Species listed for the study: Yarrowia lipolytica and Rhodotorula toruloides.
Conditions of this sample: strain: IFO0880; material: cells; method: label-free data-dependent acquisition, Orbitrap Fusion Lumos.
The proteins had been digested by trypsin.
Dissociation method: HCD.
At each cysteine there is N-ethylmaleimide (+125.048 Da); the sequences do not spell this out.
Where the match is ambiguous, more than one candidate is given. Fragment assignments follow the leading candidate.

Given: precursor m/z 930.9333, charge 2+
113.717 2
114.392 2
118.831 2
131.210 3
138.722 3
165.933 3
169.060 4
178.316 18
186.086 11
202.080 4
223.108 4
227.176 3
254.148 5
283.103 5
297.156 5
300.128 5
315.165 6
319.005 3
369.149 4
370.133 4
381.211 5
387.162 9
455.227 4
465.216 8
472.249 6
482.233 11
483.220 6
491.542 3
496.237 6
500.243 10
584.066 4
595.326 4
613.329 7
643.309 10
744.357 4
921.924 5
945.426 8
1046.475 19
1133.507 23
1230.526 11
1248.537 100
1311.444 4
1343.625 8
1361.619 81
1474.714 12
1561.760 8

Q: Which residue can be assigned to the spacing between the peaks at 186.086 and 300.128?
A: The step is 114.042; asparagine (N) has residue mass 114.043 and matches it.

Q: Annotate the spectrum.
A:
381.211	y3
496.237	y4
643.309	y5
744.357	y6
945.426	y8
1046.475	y9
1133.507	y10
1248.537	y11
1361.619	y12
1474.714	y13
186.086	b2
300.128	b3
387.162	b4
500.243	b5
613.329	b6
1230.526	y11-H2O
1343.625	y12-H2O
169.060	b2-NH3
283.103	b3-NH3
369.149	b4-H2O
370.133	b4-NH3
482.233	b5-H2O
483.220	b5-NH3
595.326	b6-H2O
472.249	a5
921.924	precursor-H2O(2+)
202.080	NS internal
227.176	LL internal
297.156	NSL-H2O internal
315.165	NSL internal

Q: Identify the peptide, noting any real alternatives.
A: GQNSLLDSTSNTFDSFK, probability 99%

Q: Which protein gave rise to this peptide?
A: NAD(P)-binding protein (Rt10032_c12g4881, A0A511KMX4, Rhodotorula toruloides), residues 48 to 64 (not unique: other genes encoding it, 2).